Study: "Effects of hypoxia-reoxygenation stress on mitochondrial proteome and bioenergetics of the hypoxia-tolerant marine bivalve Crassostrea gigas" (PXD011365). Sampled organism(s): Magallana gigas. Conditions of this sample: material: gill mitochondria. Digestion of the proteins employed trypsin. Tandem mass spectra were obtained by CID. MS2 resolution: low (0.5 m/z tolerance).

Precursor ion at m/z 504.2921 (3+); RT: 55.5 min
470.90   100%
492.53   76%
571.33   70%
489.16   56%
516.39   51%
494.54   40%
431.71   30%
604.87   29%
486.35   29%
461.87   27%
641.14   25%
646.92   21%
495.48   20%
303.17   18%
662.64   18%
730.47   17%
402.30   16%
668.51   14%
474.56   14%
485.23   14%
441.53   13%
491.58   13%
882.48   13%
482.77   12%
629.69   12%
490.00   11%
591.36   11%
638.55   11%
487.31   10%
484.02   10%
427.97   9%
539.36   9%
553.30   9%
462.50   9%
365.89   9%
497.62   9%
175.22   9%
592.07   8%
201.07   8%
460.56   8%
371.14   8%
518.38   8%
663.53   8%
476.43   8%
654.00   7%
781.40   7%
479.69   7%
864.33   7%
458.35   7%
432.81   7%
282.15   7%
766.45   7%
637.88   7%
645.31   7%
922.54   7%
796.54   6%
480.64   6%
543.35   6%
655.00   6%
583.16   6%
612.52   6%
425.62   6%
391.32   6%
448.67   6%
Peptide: LSQEIPLTINVQR
Estimated probability: 0.99
Molecular formula: C66H115N19O21
Calculated monoisotopic mass: 1509.8515 Da
Share of listed intensity explained: 39%
Bonds covered: 11 of 12
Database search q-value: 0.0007
Order not shown by the fragments: L1-S2
Annotation:
| m/z | ion |
|---|---|
| 175.22 | y1 |
| 201.07 | b2 |
| 303.17 | y2 |
| 365.89 | y6 2+ |
| 391.32 | b7 2+ |
| 402.30 | y3 |
| 458.35 | b4 |
| 470.90 | y8 2+ |
| 516.39 | y4 |
| 518.38 | y9-H2O 2+ |
| 543.35 | a5 |
| 553.30 | b5-H2O |
| 571.33 | b5 |
| 592.07 | y10 2+ |
| 604.87 | b11 2+ |
| 668.51 | b6 |
| 730.47 | y6 |
| 781.40 | b7 |
| 882.48 | b8 |
| 922.54 | y8-H2O |